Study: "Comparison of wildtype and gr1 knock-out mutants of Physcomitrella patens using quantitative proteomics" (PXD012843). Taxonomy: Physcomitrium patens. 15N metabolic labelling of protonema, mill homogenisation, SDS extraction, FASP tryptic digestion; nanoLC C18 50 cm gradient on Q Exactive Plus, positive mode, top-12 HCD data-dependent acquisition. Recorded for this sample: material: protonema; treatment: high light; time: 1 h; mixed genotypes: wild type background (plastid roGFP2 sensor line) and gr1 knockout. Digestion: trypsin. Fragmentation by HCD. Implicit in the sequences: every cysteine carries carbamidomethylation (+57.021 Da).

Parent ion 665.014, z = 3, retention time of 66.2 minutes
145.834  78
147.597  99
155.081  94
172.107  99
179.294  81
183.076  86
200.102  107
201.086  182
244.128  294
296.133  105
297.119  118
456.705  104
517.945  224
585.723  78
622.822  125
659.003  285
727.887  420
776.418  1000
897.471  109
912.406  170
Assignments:
y13 2+ 622.822
y15 2+ +PL 727.887
y16 2+ +P 776.418
y18 2+ +NQ 897.471
b2 +QA 200.102
b2-NH3 183.076
b3-H2O 296.133
b3-NH3 297.119
a2 172.107
precursor-H2O 3+ 659.003
int. AAT 244.128
Assignment: QANQPPLAAGSGAATETRPR
ID confidence: 60%
Close rivals: nothing close